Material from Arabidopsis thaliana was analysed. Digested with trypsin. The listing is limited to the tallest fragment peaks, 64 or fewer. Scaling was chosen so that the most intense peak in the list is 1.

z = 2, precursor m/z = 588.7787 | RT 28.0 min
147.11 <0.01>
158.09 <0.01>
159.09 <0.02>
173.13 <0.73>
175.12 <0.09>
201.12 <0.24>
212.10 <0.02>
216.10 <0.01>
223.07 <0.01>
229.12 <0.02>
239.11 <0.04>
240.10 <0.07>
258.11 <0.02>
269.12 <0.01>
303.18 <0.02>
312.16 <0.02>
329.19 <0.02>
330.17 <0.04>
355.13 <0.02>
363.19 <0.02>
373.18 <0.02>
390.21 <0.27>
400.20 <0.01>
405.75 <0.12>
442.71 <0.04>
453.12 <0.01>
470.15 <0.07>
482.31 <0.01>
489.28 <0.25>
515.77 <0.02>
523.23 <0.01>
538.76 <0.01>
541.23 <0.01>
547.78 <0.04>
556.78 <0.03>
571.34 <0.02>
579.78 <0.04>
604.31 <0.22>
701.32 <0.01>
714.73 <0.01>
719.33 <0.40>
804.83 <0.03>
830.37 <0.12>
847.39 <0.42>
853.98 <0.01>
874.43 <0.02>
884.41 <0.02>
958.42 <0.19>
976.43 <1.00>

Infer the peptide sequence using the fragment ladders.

The precursor at m/z 588.7787, charge 2+, has a neutral mass of 1175.543 Da.

We read the y series from the C-terminus, starting from water plus a proton (19.018):
y1 175.12: +156.10 = R
y2 303.18: +128.06 = Q
y3 390.21: +87.03 = S
y4 489.28: +99.07 = V
y5 604.31: +115.03 = D
y6 719.33: +115.02 = D
y7 847.39: +128.06 = Q
y8 976.43: +129.04 = E
Beyond the last y ion, up to the whole peptide (MH+): 200.12 = a mass that would fit L/I + S, or T + V

The b series is read from the N-terminus and starts from a proton (1.007):
b2 201.12: +200.11 = a mass that would fit L/I + S, or T + V
b3 330.17: +129.05 = E

Together the steps give <gap 200.11>EQDDVSQR, with each open stretch written as its mass.

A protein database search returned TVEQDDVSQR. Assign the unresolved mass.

200.11: TV, 200.116 by calculation
Its calculated mass is 1175.542 Da, and the precursor gives 1175.543.

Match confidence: firm
Labelled peaks: 976.43 is y8 | 173.13 is a2 | 847.39 is y7 | 719.33 is y6 | 390.21 is y3 | 489.28 is y4 | 201.12 is b2 | 604.31 is y5 | 958.42 is y8-H2O | 175.12 is y1 | 240.10 is EQ-H2O internal | 330.17 is b3 | 579.78 is p-H2O 2+ | 303.18 is y2 | 373.18 is y3-NH3 | 258.11 is EQ internal | 229.12 is VE internal | 701.32 is y6-H2O | 216.10 is SQ internal | 158.09 is y1-NH3